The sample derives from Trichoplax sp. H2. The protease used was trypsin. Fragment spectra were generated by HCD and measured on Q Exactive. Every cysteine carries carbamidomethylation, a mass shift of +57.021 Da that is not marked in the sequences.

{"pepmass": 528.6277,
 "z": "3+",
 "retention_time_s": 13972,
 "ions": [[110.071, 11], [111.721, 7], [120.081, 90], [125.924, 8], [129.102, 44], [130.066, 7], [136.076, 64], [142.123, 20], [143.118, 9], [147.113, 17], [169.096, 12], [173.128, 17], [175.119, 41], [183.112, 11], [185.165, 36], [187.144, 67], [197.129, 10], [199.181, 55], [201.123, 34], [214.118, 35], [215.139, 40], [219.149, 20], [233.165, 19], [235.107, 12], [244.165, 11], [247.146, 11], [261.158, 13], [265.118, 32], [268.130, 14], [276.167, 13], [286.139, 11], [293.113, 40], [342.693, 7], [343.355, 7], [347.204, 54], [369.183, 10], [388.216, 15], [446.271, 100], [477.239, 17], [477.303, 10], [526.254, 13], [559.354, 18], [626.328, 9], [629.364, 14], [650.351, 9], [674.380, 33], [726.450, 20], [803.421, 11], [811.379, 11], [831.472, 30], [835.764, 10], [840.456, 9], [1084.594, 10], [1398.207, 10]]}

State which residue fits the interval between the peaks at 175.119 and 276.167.
Here the gap is 101.048, a match for threonine (T) with its residue mass of 101.048.

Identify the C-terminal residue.
Arginine, written R.

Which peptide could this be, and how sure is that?
ITPSTPALEDIVATR - 0.99

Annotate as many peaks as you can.
446.271  y(4)+
187.144  a(2)+
347.204  y(3)+
175.119  y(1)+
215.139  b(2)+
674.380  y(6)+
559.354  y(5)+
268.130  int TPS-H2O
276.167  y(2)+
286.139  int TPS
803.421  y(7)+
1084.594  y(10)+
197.129  b(2)-H2O+
650.351  b(7)-H2O+

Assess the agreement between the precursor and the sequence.
The m/z calculates to 528.6262, so the error is +2.9 ppm.

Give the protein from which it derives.
SD-repeat containing protein B domain-containing protein (TRIADDRAFT_56039, B3RTT4, Trichoplax adhaerens), residues 358 to 372.

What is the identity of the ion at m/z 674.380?
m/z 674.380 is due to y(6)+, that is, the last 6 residues (DIVATR), charge 1+.